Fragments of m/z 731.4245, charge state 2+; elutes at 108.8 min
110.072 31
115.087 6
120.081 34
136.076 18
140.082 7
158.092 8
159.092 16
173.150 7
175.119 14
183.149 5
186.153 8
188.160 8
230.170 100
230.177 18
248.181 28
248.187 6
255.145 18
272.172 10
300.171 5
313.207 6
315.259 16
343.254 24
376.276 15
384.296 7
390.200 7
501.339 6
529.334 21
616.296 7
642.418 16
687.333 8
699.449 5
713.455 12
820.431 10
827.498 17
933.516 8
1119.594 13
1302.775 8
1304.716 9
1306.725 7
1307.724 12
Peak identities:
y1	175.119
y2	272.172
y7	820.431
y8	933.516
y9	1119.594
b1	343.254
b2	529.334
b3	642.418
b4	713.455
b5	827.498
y1-17	158.092
y2-17	255.145
a1	315.259
a2	501.339
Imm-Y	136.076
Imm-W	159.092
whole tag	230.170
Putative IDs:
#1 [TMT6plex]-LWIANYSLPR (99%)
Error: +0.1 ppm | Share of listed intensity explained: 56% | Bonds covered: 7 of 9 | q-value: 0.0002 | Observed mass: 1460.834 Da

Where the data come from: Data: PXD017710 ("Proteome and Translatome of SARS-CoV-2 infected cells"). This sample is of Homo sapiens origin. For digestion, trypsin was used. Fragment spectra were generated by HCD and measured on Q Exactive HF.